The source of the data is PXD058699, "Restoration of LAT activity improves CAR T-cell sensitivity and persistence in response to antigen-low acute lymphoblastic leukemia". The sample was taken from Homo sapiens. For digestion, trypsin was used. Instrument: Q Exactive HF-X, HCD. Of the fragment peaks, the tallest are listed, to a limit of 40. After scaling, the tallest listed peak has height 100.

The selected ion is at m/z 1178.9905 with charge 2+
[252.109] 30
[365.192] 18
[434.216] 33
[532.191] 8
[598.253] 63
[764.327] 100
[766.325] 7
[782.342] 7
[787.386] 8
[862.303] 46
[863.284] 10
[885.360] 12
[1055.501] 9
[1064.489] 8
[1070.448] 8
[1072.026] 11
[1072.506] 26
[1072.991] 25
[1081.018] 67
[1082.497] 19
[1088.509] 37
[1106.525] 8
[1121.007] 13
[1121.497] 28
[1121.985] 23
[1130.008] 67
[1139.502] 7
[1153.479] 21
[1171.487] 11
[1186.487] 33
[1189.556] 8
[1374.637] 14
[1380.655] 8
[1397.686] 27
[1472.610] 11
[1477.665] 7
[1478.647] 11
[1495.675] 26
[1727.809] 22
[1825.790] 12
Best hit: NHLS[+79.9663]PQQGGATPQVPS[+79.9663]PC[+57.0215]C[+57.0215]R[+6.0201], 0.90
Precursor mass error: +3.3 ppm; Cleavages seen: 8 of 19; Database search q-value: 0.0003; Protein match: Sentrin-specific protease 3 (SENP3, Q9H4L4); Location: 166-185; Protein's organism: Homo sapiens
Labelled peaks:
ion	m/z
y4	598.253
y6	862.303
y9	1186.487
y13	1472.610
y16	1825.790
b2	252.109
b3	365.192
b4	532.191
b7	885.360
b10	1070.448
b11	1171.487
b14	1495.675
y6-H3PO4	764.327
y9-H3PO4	1088.509
y10-H3PO4	1189.556
y13-H3PO4	1374.637
y16-H3PO4	1727.809
b4-H3PO4	434.216
b7-H3PO4	787.386
b11-H2O	1153.479
b14-H3PO4	1397.686
b14-H2O	1477.665
b14-NH3	1478.647
prec-H3PO4^2	1130.008